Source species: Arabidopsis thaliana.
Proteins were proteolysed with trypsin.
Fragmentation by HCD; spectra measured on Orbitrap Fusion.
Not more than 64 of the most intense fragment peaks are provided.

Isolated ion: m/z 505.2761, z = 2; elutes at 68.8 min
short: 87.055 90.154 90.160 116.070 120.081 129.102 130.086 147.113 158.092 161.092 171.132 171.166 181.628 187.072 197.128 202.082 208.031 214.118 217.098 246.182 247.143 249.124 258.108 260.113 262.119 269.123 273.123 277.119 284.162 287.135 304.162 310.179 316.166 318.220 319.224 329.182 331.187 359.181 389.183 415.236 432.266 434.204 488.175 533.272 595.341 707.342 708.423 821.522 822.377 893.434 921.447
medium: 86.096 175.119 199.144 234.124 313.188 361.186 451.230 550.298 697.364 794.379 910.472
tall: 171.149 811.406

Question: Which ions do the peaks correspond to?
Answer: 87.055: Imm-N, 120.081: Imm-F, 158.092: y1-NH3, 171.149: a2, 175.119: y1, 199.144: b2, 214.118: int. VN, 234.124: int. NF-CO, 247.143: int. FV, 249.124: int. FE-CO, 262.119: int. NF, 277.119: int. FE, 287.135: y2-NH3, 304.162: y2, 313.188: b3, 361.186: int. VNF, 434.204: y3-NH3, 451.230: y3, 533.272: y4-NH3, 550.298: y4, 697.364: y5, 794.379: y6-NH3, 811.406: y6, 910.472: y7

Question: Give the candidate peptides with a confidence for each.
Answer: VVNFVFER
ID confidence: 0.99